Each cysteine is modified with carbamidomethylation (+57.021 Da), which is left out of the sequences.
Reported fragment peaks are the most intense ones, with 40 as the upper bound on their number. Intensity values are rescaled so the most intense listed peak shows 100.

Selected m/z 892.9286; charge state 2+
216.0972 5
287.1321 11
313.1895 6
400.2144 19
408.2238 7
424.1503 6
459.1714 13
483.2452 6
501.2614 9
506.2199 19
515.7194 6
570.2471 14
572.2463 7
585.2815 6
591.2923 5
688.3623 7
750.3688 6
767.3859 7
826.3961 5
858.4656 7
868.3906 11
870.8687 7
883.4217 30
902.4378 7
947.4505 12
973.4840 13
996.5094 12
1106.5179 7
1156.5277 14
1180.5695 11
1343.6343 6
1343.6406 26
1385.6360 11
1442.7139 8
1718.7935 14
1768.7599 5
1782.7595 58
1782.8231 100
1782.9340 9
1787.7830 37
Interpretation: SQALTQCLGFQEFQK [99%]
Molecular formula: C78H121N21O25S; Error: -7.7 ppm; Matched intensity: 23%; Backbone bonds with an ion: 9 of 14; Source protein: Spectrin beta chain (SPTB, F1MKE9); Position in protein: 1161-1175; Observed mass: 1783.843 Da; Residues the ladder does not order: S1-Q2, Q11-K15
Marked peaks: 826.3961 is y6, 883.4217 is y7, 996.5094 is y8, 1156.5277 is y9, 1385.6360 is y11, 216.0972 is b2, 287.1321 is b3, 400.2144 is b4, 501.2614 is b5, 902.4378 is b8, 1106.5179 is b10

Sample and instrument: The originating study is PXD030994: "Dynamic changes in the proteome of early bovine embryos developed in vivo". The sample analysed here came from Bos taurus. Conditions of this sample: strain: Holstein (donor dams); material: pooled embryos; setting: developed in vivo; time: 8-12 cell stage. The proteins were cleaved with trypsin. The mass spectrometer was timsTOF Pro.